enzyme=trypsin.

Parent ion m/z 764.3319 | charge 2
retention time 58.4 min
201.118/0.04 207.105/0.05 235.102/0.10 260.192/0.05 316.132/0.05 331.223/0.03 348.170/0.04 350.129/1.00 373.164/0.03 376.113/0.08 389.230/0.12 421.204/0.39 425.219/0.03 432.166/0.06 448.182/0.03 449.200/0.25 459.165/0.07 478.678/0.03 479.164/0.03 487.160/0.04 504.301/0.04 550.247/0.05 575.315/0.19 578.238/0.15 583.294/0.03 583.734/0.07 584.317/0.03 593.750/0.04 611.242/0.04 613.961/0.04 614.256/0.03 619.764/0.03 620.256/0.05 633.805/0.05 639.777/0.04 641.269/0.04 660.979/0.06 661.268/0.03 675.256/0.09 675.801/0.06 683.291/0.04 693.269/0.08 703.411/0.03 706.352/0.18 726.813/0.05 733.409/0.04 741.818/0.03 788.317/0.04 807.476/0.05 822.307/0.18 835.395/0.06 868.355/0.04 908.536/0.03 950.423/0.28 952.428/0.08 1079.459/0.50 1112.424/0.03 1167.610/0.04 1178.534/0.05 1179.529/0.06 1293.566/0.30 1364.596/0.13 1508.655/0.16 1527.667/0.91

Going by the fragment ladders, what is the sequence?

Neutral precursor mass: 1526.649 Da, from m/z 764.3319 at charge 2+.

Reading from the C-terminal end, the y series starts at water plus a proton (19.018):
y2 260.192: +241.174 = a gap that could be K + L/I
y3 389.230: +129.038 = E
y4 575.315: +186.085 = W
y5 706.352: +131.037 = M
y6 835.395: +129.043 = E
y7 950.423: +115.028 = D
y8 1079.459: +129.036 = E
y9 1178.534: +99.075 = V
y10 1293.566: +115.032 = D
y11 1364.596: +71.030 = A
Difference between MH+ and the last y ion: 163.06 = Y

b ions: N-terminus first, starting mass one proton (1.007):
b2 235.102: +234.095 = a gap that could be A + Y, or F + S, or H + P
b3 350.129: +115.027 = D
b4 449.200: +99.071 = V
b5 578.238: +129.038 = E
b6 693.269: +115.031 = D
b7 822.307: +129.038 = E

Sequence with mass gaps: YADVEDEMWE[241.174].

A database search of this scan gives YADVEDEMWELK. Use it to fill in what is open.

241.174 = LK (calculated 241.179)
Total: 1526.660 Da calculated, 1526.649 Da from the precursor.

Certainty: very strong
Assignments: y2 260.19, y3 389.23, y4 575.32, y5 706.35, y6 835.40, y7 950.42, y8 1079.46, y9 1178.53, y10 1293.57, y11 1364.60, b2 235.10, b3 350.13, b4 449.20, b5 578.24, b6 693.27, b7 822.31, b6-H2O 675.26, a4 421.20, a5 550.25, internal-DEM 376.11, internal-DVED 459.17, y9 isotope 1179.53